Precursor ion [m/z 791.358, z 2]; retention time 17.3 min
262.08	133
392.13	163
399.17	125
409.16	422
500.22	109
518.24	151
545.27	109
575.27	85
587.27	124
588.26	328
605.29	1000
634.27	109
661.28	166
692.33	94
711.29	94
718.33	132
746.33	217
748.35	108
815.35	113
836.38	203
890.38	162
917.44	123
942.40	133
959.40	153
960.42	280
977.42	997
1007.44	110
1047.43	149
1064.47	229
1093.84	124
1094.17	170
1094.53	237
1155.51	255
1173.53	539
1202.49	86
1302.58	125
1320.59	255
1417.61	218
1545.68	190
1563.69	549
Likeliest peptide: DLSTTGGNSGSPVFNE (fairly confident)
Calculated monoisotopic mass: 1580.6954 Da
Matched intensity: 58%
Cleavages seen: 7 of 15
From protein: Glutamyl endopeptidase (sspA, P0C1U8)
Protein's organism: Staphylococcus aureus
Cleavage: one end was not made by the enzyme
Residues the ladder does not order: D1-T5, G7-N8, S9-G10, P12-V13, N15-E16
Explained peaks:
| m/z | ion |
|---|---|
| 605.29 | y5 |
| 692.33 | y6 |
| 836.38 | y8 |
| 1007.44 | y10 |
| 1064.47 | y11 |
| 518.24 | b5 |
| 575.27 | b6 |
| 746.33 | b8 |
| 890.38 | b10 |
| 977.42 | b11 |
| 1173.53 | b13 |
| 1320.59 | b14 |
| 587.27 | y5-H2O |
| 588.26 | y5-NH3 |
| 1047.43 | y11-NH3 |
| 815.35 | b9-H2O |
| 959.40 | b11-H2O |
| 1302.58 | b14-H2O |
| 1417.61 | b15-NH3 |

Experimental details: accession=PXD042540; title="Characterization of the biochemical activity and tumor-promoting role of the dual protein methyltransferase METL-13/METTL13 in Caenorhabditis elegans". Sample from Caenorhabditis elegans. The peptides result from digestion with Glu-C.